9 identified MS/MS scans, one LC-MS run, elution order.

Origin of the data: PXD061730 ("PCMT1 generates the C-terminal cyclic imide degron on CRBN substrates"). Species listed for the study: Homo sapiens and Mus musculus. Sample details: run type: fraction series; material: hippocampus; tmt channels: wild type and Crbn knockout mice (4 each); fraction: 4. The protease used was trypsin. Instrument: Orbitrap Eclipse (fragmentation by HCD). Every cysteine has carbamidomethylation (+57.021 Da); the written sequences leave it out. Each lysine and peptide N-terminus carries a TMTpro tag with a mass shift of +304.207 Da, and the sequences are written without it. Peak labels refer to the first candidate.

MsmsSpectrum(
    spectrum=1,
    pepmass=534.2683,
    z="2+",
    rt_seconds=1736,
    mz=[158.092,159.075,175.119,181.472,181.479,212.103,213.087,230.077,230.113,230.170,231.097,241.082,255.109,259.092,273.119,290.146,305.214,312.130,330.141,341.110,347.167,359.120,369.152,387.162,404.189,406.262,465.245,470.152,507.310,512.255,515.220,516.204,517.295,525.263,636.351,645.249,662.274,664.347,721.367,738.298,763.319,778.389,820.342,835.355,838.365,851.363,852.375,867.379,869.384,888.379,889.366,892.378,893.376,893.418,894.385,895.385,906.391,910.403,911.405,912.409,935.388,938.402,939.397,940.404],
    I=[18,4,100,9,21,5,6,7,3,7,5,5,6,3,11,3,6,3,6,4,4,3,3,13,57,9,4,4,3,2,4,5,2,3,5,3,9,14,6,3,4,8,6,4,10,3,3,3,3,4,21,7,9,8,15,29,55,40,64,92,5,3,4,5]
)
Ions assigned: y1 +R at 175.12, y2 +D at 290.15, y3 +G at 347.17, y4 +G at 404.19, y6 +EE at 662.27, b1 +T at 406.26, b3 +EE at 664.35, b4 +G at 721.37, b5 +G at 778.39, b6 +D at 893.42, y1-NH3 at 158.09, y2-NH3 at 273.12, y3-NH3 at 330.14, y4-NH3 at 387.16, y5-H2O at 515.22, y5-NH3 at 516.20, y6-NH3 at 645.25, b2-H2O at 517.30, a2 at 507.31, a3 at 636.35, precursor-H2O 2+ at 525.26, internal GGD at 230.08, internal EGGD at 359.12, tag ion at 305.21
Assignment: TEEGGDR [secure]
Mods: only the fixed ones
Error: +0.5 ppm
Measured neutral mass: 1066.522 Da
Order not fixed by the main ion series: none

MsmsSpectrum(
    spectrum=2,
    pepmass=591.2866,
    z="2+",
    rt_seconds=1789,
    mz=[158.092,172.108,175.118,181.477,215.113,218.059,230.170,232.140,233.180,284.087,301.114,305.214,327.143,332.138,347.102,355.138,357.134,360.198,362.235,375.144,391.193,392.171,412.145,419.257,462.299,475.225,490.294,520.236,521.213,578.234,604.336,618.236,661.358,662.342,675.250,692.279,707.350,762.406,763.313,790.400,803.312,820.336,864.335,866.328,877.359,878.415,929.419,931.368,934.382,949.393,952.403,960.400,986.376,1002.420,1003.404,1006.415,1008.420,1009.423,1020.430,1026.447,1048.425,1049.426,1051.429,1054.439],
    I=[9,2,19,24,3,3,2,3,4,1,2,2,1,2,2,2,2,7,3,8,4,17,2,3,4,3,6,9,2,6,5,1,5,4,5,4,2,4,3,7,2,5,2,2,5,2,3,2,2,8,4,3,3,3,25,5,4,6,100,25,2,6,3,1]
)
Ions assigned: y1 +R at 175.12, y2 +G at 232.14, y3 +C at 392.17, y4 +E at 521.21, y5 +G at 578.23, y6 +N at 692.28, y7 +A at 763.31, y8 +G at 820.34, b1 +G at 362.24, b2 +G at 419.26, b3 +A at 490.29, b4 +N at 604.34, b5 +G at 661.36, b6 +E at 790.40, y1-NH3 at 158.09, y2-NH3 at 215.11, y3-NH3 at 375.14, y6-NH3 at 675.25, y8-NH3 at 803.31, a3 at 462.30, a6 at 762.41, internal NGE at 301.11, internal GEC at 347.10, tag ion at 305.21
Assignment: GGANGECGR [secure]
Mods: only the fixed ones
Error: +0.6 ppm
Measured neutral mass: 1180.559 Da
Order not fixed by the main ion series: none

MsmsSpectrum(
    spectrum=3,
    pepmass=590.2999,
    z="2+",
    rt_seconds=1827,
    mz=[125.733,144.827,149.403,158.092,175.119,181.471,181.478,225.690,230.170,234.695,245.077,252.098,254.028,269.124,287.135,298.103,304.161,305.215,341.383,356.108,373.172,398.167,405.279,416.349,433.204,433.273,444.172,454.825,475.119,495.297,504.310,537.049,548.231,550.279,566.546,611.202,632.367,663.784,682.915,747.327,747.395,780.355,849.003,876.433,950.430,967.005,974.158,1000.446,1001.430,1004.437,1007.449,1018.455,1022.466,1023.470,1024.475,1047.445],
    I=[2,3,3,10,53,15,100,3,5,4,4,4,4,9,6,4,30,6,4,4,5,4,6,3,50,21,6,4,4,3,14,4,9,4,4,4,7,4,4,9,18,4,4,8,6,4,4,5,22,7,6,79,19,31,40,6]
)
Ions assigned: y1 +R at 175.12, y2 +E at 304.16, y3 +E at 433.20, y4 +D at 548.23, y6 +AQ at 747.33, b1 +Q at 433.27, b2 +A at 504.31, b3 +Q at 632.37, b4 +D at 747.40, b5 +E at 876.43, y1-NH3 at 158.09, y2-NH3 at 287.14, a1 at 405.28, internal AQDE at 444.17, tag ion at 305.22
Assignment: QAQDEER [secure]
Mods: only the fixed ones
Error: +0.0 ppm
Measured neutral mass: 1178.585 Da
Order not fixed by the main ion series: none

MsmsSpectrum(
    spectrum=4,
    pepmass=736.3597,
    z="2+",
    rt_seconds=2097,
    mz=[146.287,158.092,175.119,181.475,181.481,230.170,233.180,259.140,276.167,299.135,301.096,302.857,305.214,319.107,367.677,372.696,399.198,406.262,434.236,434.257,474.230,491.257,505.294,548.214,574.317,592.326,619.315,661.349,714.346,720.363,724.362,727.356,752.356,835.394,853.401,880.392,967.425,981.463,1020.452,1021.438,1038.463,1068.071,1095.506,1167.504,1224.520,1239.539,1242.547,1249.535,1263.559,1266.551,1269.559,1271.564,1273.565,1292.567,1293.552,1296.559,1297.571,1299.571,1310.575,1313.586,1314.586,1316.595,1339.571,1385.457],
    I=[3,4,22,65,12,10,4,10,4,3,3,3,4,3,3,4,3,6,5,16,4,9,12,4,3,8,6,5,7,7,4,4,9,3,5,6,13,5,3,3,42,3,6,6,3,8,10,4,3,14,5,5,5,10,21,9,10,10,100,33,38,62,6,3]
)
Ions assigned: y1 +R at 175.12, y2 +T at 276.17, y4 +GT at 434.24, y5 +G at 491.26, y6 +Q at 619.32, y7 +T at 720.36, y8 +C at 880.39, y9 +S at 967.43, y10 +A at 1038.46, b1 +E at 434.26, b2 +A at 505.29, b3 +S at 592.33, b4 +C at 752.36, b5 +T at 853.40, b6 +Q at 981.46, b8 +GG at 1095.51, y1-NH3 at 158.09, y2-NH3 at 259.14, y5-NH3 at 474.23, y10-H2O at 1020.45, b3-H2O at 574.32, b5-H2O at 835.39, a1 at 406.26, a4 at 724.36, precursor-H2O 2+ at 727.36, internal ASC-H2O at 301.10, internal ASC at 319.11, tag ion at 305.21
Assignment: EASCTQGGTTR [secure]
Mods: only the fixed ones
Error: -0.6 ppm
Measured neutral mass: 1470.705 Da
Order not fixed by the main ion series: none

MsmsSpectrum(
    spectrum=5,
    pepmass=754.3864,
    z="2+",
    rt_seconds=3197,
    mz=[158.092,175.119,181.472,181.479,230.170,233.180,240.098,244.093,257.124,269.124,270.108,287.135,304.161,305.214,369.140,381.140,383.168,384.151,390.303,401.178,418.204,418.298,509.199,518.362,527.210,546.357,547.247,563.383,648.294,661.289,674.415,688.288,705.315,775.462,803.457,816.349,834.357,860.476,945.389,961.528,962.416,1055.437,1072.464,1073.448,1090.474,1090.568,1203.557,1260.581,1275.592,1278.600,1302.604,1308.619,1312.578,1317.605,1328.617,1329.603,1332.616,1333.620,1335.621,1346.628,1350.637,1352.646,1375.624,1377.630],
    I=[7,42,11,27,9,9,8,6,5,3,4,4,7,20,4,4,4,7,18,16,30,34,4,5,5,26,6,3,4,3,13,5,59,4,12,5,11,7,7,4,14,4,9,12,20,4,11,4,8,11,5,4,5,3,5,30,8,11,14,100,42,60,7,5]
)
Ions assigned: y1 +R at 175.12, y2 +E at 304.16, y3 +N at 418.20, y4 +E at 547.25, y5 +T at 648.29, y6 +G at 705.32, y7 +E at 834.36, y8 +Q at 962.42, y9 +Q at 1090.47, b1 +L at 418.30, b2 +Q at 546.36, b3 +Q at 674.42, b4 +E at 803.46, b5 +G at 860.48, b6 +T at 961.53, b7 +E at 1090.57, y1-NH3 at 158.09, y2-NH3 at 287.14, y3-NH3 at 401.18, y6-NH3 at 688.29, y7-H2O at 816.35, y8-NH3 at 945.39, y9-H2O at 1072.46, y9-NH3 at 1073.45, a1 at 390.30, a2 at 518.36, a4 at 775.46, internal EN at 244.09, internal QQ at 257.12, tag ion at 305.21
Assignment: LQQEGTENER [secure]
Mods: only the fixed ones
Error: -1.1 ppm
Measured neutral mass: 1506.758 Da
Order not fixed by the main ion series: none

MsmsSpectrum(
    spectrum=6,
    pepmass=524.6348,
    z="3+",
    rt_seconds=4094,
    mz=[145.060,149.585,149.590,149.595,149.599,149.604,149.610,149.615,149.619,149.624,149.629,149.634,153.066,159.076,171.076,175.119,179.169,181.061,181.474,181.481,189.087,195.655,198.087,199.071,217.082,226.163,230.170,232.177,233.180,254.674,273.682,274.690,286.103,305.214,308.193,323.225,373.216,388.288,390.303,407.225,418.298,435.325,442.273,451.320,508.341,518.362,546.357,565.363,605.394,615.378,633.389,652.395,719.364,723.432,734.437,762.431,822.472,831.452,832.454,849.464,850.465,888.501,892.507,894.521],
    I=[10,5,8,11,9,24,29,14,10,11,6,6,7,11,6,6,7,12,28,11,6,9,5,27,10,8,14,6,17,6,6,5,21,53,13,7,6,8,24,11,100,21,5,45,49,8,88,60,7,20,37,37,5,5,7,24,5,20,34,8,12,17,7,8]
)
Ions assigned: y1 +K at 451.32, y1 2+ at 226.16, y2 +G at 508.34, y2 2+ at 254.67, y3 +G at 565.36, y4 +S at 652.40, y5 +A at 723.43, b1 +L at 418.30, b2 +Q at 546.36, b3 +S at 633.39, b4 +E at 762.43, b5 +S at 849.46, b3-H2O at 615.38, b5-H2O at 831.45, a1 at 390.30, a2 at 518.36, a3 at 605.39, a4 at 734.44, internal SG at 145.06, internal SA at 159.08, internal SE-CO at 189.09, internal SE-H2O at 199.07, internal SE at 217.08, tag ion at 305.21
Assignment: LQSESASGGK [secure]
Mods: only the fixed ones
Error: +0.9 ppm
Measured neutral mass: 1570.883 Da
Order not fixed by the main ion series: none

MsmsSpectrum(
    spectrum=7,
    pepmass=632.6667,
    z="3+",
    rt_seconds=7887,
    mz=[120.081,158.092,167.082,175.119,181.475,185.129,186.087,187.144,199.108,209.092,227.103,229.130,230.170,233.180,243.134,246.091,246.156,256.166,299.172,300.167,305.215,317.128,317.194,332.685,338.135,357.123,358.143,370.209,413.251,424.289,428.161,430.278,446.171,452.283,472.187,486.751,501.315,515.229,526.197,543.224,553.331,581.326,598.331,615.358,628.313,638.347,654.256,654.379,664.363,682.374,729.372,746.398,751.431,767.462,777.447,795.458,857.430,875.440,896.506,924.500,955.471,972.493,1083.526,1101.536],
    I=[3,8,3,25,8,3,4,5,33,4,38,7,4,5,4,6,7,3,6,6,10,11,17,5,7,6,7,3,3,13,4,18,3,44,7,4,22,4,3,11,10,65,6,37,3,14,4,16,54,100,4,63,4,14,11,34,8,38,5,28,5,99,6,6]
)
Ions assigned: y1 +R at 175.12, y2 +A at 246.16, y3 +A at 317.19, y4 +L at 430.28, y5 +A at 501.32, y6 +N at 615.36, y7 +M at 746.40, y8 +E at 875.44, y9 +P at 972.49, y9 2+ at 486.75, y10 +E at 1101.54, b1 +F at 452.28, b2 +E at 581.33, b3 +T at 682.37, b4 +L at 795.46, b5 +E at 924.50, y1-NH3 at 158.09, y2-NH3 at 229.13, y3-NH3 at 300.17, y4-NH3 at 413.25, y6-NH3 at 598.33, y7-NH3 at 729.37, y8-H2O at 857.43, y9-NH3 at 955.47, y10-H2O at 1083.53, b3-H2O at 664.36, b4-H2O at 777.45, a1 at 424.29, a2 at 553.33, a3 at 654.38, a4 at 767.46, a5 at 896.51, internal AL at 185.13, internal NA at 186.09, internal EP-CO at 199.11, internal EP-H2O at 209.09, internal EP at 227.10, internal LE at 243.13, internal MN at 246.09, internal ALA at 256.17, internal NAL at 299.17, internal MNA at 317.13, internal PEM at 358.14, internal NALA at 370.21, internal EMNA at 446.17, internal PEMN at 472.19, internal PEMNA at 543.22, imm(F) at 120.08, tag ion at 305.22
Assignment: FETLEPEMNALAAR [secure]
Mods: only the fixed ones
Error: -0.0 ppm
Measured neutral mass: 1894.978 Da
Order not fixed by the main ion series: none

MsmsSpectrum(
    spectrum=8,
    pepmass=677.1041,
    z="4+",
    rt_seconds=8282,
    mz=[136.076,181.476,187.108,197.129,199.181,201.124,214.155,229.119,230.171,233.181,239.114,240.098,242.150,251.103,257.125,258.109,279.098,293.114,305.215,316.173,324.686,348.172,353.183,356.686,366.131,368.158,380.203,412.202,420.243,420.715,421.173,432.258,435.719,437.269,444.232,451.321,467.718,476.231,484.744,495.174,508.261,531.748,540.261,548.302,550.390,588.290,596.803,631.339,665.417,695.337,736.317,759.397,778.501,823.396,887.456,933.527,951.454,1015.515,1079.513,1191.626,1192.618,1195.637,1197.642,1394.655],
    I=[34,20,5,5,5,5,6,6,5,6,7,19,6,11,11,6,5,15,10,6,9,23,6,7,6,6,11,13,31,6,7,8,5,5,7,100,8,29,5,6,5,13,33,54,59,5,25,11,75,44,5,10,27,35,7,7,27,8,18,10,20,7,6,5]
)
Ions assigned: y1 +K at 451.32, y2 +V at 550.39, y3 +D at 665.42, y4 +L at 778.50, b1 +D at 420.24, b2 +Q at 548.30, b3 +M[Oxidation] at 695.34, b4 +Q at 823.40, b5 +Q at 951.45, b6 +Q at 1079.51, b9 +LSD at 1394.66, b3-CH4SO at 631.34, b4-CH4SO at 759.40, b5-CH4SO at 887.46, b6-CH4SO at 1015.52, internal LS at 201.12, internal QL-CO at 214.16, internal LD at 229.12, internal EQ-H2O at 240.10, internal QL at 242.15, internal DY-CO at 251.10, internal QQ at 257.13, internal EQ at 258.11, internal DY at 279.10, internal YE at 293.11, internal SDY at 366.13, internal YEQ at 421.17, internal SDYE at 495.17, imm(Y) at 136.08, tag ion at 305.22
Assignment: DQM[Oxidation]QQQLSDYEQLLDVK [secure]
Mods: oxidation on M3
Error: -0.1 ppm
Measured neutral mass: 2704.387 Da
Order not fixed by the main ion series: L7-D9, Y10-L13

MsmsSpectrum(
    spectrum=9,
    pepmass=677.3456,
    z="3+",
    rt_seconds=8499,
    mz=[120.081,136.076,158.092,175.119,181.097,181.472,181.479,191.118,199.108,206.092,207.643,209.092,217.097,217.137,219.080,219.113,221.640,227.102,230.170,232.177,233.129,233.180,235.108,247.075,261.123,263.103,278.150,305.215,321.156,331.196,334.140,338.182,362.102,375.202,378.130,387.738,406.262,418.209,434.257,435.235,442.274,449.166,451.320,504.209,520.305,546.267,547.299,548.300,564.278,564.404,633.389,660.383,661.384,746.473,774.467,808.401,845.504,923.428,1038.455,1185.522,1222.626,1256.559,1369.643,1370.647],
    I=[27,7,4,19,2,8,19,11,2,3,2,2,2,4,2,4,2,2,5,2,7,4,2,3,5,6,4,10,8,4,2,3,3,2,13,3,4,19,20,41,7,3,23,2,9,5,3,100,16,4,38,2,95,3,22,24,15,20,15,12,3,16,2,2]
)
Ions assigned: y1 +R at 175.12, y2 +Y at 338.18, y3 +P at 435.24, y4 +E at 564.28, y6 +MI at 808.40, y7 +D at 923.43, y8 +D at 1038.46, y9 +F at 1185.52, y10 +A at 1256.56, y11 +I at 1369.64, b1 +E at 434.26, b2 +N at 548.30, b3 +I at 661.38, b4 +I at 774.47, b5 +A at 845.50, b8 +FDD at 1222.63, y1-NH3 at 158.09, y2-NH3 at 321.16, y3-NH3 at 418.21, y4-H2O at 546.27, a1 at 406.26, a2 at 520.31, a3 at 633.39, a4 at 746.47, internal AF-CO at 191.12, internal EP-CO at 199.11, internal EP-H2O at 209.09, internal DM-CO at 219.08, internal AF at 219.11, internal EP at 227.10, internal PY-CO at 233.13, internal FD-CO at 235.11, internal DM at 247.08, internal PY at 261.12, internal FD at 263.10, internal AFD at 334.14, internal DDM at 362.10, internal FDD at 378.13, internal AFDD at 449.17, imm(F) at 120.08, imm(Y) at 136.08, tag ion at 305.22, y11 isotope at 1370.65
Assignment: ENIIAFDDMIEPYR [secure]
Mods: only the fixed ones
Error: -0.1 ppm
Measured neutral mass: 2029.015 Da
Order not fixed by the main ion series: M9-I10